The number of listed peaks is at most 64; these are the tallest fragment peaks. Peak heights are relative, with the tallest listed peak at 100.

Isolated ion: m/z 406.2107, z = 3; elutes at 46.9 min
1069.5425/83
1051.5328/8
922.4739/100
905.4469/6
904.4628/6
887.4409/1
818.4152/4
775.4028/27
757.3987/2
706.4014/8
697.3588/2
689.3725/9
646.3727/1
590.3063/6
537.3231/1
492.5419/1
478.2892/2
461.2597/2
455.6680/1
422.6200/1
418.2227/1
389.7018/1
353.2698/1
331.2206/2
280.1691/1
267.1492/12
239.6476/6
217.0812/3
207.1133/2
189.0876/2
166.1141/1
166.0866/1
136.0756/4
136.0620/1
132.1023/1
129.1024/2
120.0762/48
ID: FFSEVERRF
Match confidence: high
Other candidates: none
Modified residues: none | Theoretical neutral mass: 1215.6037 Da | Share of listed intensity explained: 71% | Backbone bonds with an ion: 6 of 8 | Protein: Proliferation-associated protein 2G4 (PA2G4, Q9UQ80) | Protein positions: 265-273
Peaks accounted for: 166.0866 is y1, 189.0876 is int SE-CO, 217.0812 is int SE, 239.6476 is y3²⁺, 267.1492 is a2, 418.2227 is y6²⁺, 461.2597 is y3-NH3, 478.2892 is y3, 590.3063 is y4-NH3, 689.3725 is y5-NH3, 706.4014 is y5, 818.4152 is y6-NH3, 904.4628 is y7-H2O, 905.4469 is y7-NH3, 922.4739 is y7, 1051.5328 is b8, 1069.5425 is y8

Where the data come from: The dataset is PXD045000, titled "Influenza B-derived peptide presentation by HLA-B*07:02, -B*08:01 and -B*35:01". Origin (species): Homo sapiens. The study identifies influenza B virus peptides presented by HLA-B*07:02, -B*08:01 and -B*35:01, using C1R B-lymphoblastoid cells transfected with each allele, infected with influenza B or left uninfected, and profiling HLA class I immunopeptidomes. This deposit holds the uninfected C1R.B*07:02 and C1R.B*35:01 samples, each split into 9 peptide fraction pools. Cryomilled cell lysis, HLA-I immunoaffinity purification with W6/32, acid elution, RP-HPLC fractionation pooled into 9 pools, iRT peptides spiked; DDA LC-MS/MS on Q Exactive Plus. Recorded for this sample: strain: C1R.B*35:01; material: B-lymphoblastoid cells; genotype: transfected with HLA-B*35:01; treatment: uninfected; extract: HLA class I peptides immunopurified with W6/32 antibody; fraction: pool 2. No protease step here; the peptides were measured undigested.